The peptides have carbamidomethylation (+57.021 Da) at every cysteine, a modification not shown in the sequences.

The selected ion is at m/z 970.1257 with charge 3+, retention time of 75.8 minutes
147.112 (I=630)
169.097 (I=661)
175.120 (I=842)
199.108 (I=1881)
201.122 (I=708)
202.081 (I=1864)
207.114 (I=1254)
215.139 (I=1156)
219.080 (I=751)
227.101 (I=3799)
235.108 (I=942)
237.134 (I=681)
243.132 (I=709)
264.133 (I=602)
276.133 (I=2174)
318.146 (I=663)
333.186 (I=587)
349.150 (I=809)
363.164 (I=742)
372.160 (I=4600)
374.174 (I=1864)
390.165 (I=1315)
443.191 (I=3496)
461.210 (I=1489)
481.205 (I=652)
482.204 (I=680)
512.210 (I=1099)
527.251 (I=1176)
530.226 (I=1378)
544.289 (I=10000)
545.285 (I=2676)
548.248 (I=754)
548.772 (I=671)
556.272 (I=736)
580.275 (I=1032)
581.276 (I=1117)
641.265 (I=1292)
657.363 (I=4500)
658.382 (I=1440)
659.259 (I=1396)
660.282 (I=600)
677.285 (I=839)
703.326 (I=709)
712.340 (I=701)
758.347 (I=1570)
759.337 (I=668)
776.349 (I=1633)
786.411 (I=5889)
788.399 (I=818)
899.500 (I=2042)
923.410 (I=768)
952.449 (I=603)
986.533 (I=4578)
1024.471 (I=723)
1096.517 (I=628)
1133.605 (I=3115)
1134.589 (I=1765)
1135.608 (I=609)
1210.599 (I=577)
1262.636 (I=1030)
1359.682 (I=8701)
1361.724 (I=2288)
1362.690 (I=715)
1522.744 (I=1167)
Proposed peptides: {"EIM[+15.9949]ASEVFTSFQYPEFSIELPNTGR": "99%"}
Modifications: oxidation on M3 | Formula: C131H194N30O43S | Calculated monoisotopic mass: 2907.3637 Da | Precursor error: -2.9 ppm | Protein: Protein-glutamine gamma-glutamyltransferase 4 (TGM4, P49221) | Location: 574-598 | Order not fixed by the main ion series: E1-I2, S10-Q12, P21-N22, T23-G24
Peak labels:
147.112 (I=630) "unassigned"
169.097 (I=661) "unassigned"
175.120 (I=842) "y(1)"
199.108 (I=1881) "int. PE-CO"
201.122 (I=708) "int. SI"
202.081 (I=1864) "unassigned"
207.114 (I=1254) "int. SF-CO"
215.139 (I=1156) "a(2)"
219.080 (I=751) "int. M[+15.9949]A"
227.101 (I=3799) "int. PE"
235.108 (I=942) "int. SF"
237.134 (I=681) "unassigned"
243.132 (I=709) "b(2)"
264.133 (I=602) "y(5)-NH3(2+)"
276.133 (I=2174) "int. FQ"
318.146 (I=663) "unassigned"
333.186 (I=587) "y(3)"
349.150 (I=809) "unassigned"
363.164 (I=742) "int. SFQ"
372.160 (I=4600) "b(3)-H2O"
374.174 (I=1864) "int. PEF"
390.165 (I=1315) "b(3)"
443.191 (I=3496) "b(4)-H2O"
461.210 (I=1489) "b(4)"
481.205 (I=652) "unassigned"
482.204 (I=680) "unassigned"
512.210 (I=1099) "unassigned"
527.251 (I=1176) "y(5)-NH3"
530.226 (I=1378) "b(5)-H2O"
544.289 (I=10000) "y(5)"
545.285 (I=2676) "unassigned"
548.248 (I=754) "b(5)"
548.772 (I=671) "unassigned"
556.272 (I=736) "unassigned"
580.275 (I=1032) "unassigned"
581.276 (I=1117) "unassigned"
641.265 (I=1292) "unassigned"
657.363 (I=4500) "y(6)"
658.382 (I=1440) "unassigned"
659.259 (I=1396) "b(6)-H2O"
660.282 (I=600) "unassigned"
677.285 (I=839) "b(6)"
703.326 (I=709) "int. PEFSIE"
712.340 (I=701) "unassigned"
758.347 (I=1570) "b(7)-H2O"
759.337 (I=668) "unassigned"
776.349 (I=1633) "b(7)"
786.411 (I=5889) "y(7)"
788.399 (I=818) "unassigned"
899.500 (I=2042) "y(8)"
923.410 (I=768) "b(8)"
952.449 (I=603) "unassigned"
986.533 (I=4578) "y(9)"
1024.471 (I=723) "b(9)"
1096.517 (I=628) "unassigned"
1133.605 (I=3115) "y(10)"
1134.589 (I=1765) "unassigned"
1135.608 (I=609) "unassigned"
1210.599 (I=577) "unassigned"
1262.636 (I=1030) "y(11)"
1359.682 (I=8701) "y(12)"
1361.724 (I=2288) "unassigned"
1362.690 (I=715) "unassigned"
1522.744 (I=1167) "y(13)"

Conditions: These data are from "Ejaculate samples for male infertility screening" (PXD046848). The analysed material came from Homo sapiens. Sample details: material: seminal plasma; clinical group: healthy normozoospermic fertile. The digesting enzyme was trypsin. The experiment used Q Exactive HF as its mass spectrometer.